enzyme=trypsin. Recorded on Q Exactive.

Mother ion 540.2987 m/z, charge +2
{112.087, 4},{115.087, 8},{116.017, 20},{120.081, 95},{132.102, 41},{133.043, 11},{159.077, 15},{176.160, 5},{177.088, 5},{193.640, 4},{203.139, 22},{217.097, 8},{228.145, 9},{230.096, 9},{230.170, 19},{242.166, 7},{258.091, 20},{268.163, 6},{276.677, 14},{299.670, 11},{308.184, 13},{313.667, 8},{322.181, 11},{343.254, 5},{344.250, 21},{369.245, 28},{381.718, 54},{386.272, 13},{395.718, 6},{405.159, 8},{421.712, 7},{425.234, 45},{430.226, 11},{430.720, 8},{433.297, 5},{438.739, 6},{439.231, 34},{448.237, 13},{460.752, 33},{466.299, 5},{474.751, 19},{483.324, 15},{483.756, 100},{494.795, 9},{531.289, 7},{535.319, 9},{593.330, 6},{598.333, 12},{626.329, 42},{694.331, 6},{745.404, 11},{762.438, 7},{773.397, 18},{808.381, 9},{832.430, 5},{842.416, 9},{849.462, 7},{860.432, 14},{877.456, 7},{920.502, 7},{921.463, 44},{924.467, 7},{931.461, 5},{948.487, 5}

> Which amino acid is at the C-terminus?
Leucine or isoleucine, symbol L/I.

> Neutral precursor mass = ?
1078.583 Da, which is the difference m/z − 1.00728 multiplied by 2.

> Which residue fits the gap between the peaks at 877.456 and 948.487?
Between the peaks lies a gap of 71.031, matching alanine (A), for which the residue mass is 71.037.

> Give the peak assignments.
y1+ = 132.102 | y2+ = 203.139 | b1+ = 386.272 | b2+ = 483.324 | b4++ = 395.718 | b5+ = 877.456 | b5++ = 439.231 | b6+ = 948.487 | b6++ = 474.751 | b2-NH3+ = 466.299 | b3-NH3+ = 626.329 | b4-NH3+ = 773.397 | b5-NH3+ = 860.432 | b5-H2O++ = 430.226 | b5-NH3++ = 430.720 | b6-NH3+ = 931.461 | a5+ = 849.462 | a6+ = 920.502 | parent-H2O++ = 531.289 | internal PC[+57.0215]F = 405.159 | Imm-R-NH3 = 112.087 | Imm-F = 120.081 | Imm-C(cam) = 133.043 | intact tag = 230.170

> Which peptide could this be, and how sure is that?
[+229.1629]-RPC[+57.0215]FSAL
Confidence: strong, 95%
Other candidates: none close

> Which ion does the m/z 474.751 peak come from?
The m/z 474.751 peak is b6++, meaning the first 6 residues (RPCFSA), charge 2+.

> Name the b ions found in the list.
b1, b2, b4, b5 and b6.

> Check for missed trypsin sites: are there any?
The peptide contains none.

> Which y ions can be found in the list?
y1 and y2.